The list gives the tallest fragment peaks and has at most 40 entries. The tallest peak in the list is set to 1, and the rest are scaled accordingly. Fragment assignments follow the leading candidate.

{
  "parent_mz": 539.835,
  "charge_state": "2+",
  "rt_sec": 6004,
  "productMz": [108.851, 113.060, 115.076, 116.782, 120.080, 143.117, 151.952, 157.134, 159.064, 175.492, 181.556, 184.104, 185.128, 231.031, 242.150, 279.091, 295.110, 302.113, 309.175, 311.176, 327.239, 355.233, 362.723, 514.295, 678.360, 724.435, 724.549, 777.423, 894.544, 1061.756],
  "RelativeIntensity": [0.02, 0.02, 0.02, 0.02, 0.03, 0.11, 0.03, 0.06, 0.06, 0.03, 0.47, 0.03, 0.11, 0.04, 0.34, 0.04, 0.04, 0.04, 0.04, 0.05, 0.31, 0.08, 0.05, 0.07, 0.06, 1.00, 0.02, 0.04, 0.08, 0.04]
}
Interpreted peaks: {"y4": 514.295, "y6 +PL": 724.435, "y6 2+": 362.723, "y8 +GI": 894.544, "b2 +AL": 185.128, "b3 +G": 242.150, "b4 +I": 355.233, "a2": 157.134, "a4": 327.239}
Sequence: ALGIPLPELR [0.55]; ALGLPIPEIR [0.10]
Leucine and isoleucine cannot be told apart here.
Precursor neutral mass: 1077.655 Da

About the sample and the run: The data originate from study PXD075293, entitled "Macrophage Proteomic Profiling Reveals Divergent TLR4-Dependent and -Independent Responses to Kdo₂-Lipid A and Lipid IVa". The biological source of the sample is Mus musculus. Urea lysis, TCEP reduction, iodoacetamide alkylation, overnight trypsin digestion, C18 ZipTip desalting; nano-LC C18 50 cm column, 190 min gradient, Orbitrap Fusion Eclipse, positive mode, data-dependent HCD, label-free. Sample details: strain: immortalized bone-marrow-derived macrophages (iBMDM); material: cells; genotype: wild type; treatment: Pam3CSK4 priming then transfected Kdo2-lipid A (double stimulation); time: 6 h priming then 24 h transfection. The digestion used trypsin. Fragmentation technique: HCD.